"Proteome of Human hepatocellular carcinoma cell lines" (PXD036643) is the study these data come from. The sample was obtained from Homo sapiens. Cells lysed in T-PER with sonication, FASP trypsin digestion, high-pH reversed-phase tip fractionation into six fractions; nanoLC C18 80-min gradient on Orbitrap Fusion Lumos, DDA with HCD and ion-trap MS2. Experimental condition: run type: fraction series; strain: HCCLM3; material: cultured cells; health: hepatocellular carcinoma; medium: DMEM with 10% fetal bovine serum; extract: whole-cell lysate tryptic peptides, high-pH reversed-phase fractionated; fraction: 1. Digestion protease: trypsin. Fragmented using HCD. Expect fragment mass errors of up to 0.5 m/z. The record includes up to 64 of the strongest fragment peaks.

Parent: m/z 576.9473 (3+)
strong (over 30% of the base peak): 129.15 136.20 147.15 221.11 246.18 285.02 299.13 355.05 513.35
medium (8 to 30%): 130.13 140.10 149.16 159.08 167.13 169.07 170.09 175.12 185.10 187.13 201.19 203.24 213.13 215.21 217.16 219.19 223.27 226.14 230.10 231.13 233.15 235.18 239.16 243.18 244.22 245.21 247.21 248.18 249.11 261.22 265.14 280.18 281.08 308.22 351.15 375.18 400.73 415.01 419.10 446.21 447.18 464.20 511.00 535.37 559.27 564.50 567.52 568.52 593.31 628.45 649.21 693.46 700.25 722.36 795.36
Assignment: ETLEEYNKEFAEVK - 99%
Modified residues: none
Mass error: -3.1 ppm
Taxon: Homo sapiens
Measured neutral mass: 1727.820 Da
Residues whose order the peaks leave open: E1-T2, Y6-K8
Explained peaks: 129.15: y1-H2O, 136.20: Imm-Y, 147.15: y1, 231.13: b2, 246.18: y2, 375.18: y3, 446.21: y4, 564.50: y9^2+, 593.31: y5, 693.46: y11^2+, 722.36: y6